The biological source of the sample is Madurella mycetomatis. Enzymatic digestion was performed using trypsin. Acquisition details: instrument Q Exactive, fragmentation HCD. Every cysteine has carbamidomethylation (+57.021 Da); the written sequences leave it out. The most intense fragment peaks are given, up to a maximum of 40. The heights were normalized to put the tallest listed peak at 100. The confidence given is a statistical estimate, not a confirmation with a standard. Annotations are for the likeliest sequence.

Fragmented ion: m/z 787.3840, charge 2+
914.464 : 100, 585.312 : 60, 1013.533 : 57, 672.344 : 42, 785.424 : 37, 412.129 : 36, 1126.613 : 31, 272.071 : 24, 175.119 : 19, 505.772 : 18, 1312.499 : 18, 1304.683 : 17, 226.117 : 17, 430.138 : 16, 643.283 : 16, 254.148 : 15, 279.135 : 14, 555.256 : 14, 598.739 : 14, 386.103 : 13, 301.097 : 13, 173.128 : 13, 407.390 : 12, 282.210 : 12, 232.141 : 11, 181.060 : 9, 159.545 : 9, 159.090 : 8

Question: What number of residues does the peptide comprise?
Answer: The peptide has 14 residues.

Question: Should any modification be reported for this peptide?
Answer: Nope.

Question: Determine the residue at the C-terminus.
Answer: R, that is, arginine.

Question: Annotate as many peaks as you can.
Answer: 175.119 y1, 232.141 y2, 585.312 y5, 672.344 y6, 785.424 y7, 914.464 y8, 1013.533 y9, 1126.613 y10, 272.071 b2-H2O, 430.138 b4-H2O, 226.117 internal PQ

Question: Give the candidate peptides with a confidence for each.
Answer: ECGTLVELSPQQGR
Est. probability: 99%

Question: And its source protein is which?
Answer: Pea pathogenicity protein 2 (MMYC01_201259, A0A175WC91), residues 88 to 101.

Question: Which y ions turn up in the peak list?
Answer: y1, y2, y5, y6, y7, y8, y9 and y10.